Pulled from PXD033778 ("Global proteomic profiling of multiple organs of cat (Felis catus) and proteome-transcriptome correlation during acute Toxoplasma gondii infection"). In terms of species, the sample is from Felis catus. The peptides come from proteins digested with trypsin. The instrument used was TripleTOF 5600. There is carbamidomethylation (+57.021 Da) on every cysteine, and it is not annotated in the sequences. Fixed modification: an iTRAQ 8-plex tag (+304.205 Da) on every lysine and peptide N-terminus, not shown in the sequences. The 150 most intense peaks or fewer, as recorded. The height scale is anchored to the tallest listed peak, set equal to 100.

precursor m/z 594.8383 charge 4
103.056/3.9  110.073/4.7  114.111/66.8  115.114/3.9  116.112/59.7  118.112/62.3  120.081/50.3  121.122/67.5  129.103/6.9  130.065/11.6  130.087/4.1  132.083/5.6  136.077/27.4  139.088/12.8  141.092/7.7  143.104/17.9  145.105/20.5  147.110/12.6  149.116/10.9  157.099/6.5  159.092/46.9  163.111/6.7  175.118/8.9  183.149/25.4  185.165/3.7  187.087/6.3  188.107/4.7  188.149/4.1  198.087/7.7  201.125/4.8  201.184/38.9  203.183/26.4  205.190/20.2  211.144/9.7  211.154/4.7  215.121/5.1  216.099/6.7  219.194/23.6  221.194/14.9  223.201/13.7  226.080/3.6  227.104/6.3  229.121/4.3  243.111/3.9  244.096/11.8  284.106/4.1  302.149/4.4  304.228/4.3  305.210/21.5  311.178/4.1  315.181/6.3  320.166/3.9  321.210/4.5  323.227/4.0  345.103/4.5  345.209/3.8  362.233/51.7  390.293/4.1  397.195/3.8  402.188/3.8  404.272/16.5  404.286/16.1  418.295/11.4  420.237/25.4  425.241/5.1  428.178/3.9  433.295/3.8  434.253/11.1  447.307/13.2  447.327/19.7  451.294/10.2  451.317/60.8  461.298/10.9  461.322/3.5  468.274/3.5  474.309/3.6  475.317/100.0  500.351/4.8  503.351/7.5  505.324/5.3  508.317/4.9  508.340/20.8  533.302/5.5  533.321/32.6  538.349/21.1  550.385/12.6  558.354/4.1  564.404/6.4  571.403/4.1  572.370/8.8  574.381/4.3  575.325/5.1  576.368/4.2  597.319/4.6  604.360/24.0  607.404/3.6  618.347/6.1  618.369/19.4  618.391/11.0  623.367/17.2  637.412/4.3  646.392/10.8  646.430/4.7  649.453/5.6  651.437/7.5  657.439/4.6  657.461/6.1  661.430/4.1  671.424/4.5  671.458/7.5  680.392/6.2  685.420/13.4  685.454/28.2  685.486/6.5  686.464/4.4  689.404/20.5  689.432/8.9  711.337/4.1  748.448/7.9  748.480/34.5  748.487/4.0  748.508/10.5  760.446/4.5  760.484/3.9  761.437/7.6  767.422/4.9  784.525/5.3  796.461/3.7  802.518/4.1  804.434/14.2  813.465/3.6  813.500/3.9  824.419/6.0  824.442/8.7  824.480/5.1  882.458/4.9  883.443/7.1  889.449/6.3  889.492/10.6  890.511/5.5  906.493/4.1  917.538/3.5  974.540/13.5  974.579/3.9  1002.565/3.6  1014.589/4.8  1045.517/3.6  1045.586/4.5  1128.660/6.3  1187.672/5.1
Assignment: GLPLVDDGGWNTVPISK
Confidence in the match: 0.99
Theoretical neutral mass: 2375.3310 Da
Error: -2.9 ppm
Cleavages seen: 9 of 16
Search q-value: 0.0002
Observed mass: 2375.324 Da
Annotated peaks: 475.32 b2+; 121.12 reporter; 114.11 reporter; 118.11 reporter; 451.32 y1+; 116.11 reporter; 362.23 b1+; 159.09 W immonium; 748.48 y4+; 685.45 b4+; 305.21 whole tag; 538.35 y2+; 447.33 a2+; 572.37 b3+; 651.44 y3+; 657.46 a4+; 784.53 b5+; 425.24 internal PLVD; 345.10 internal DDGG; 686.46 b4+ M+1; 115.11 reporter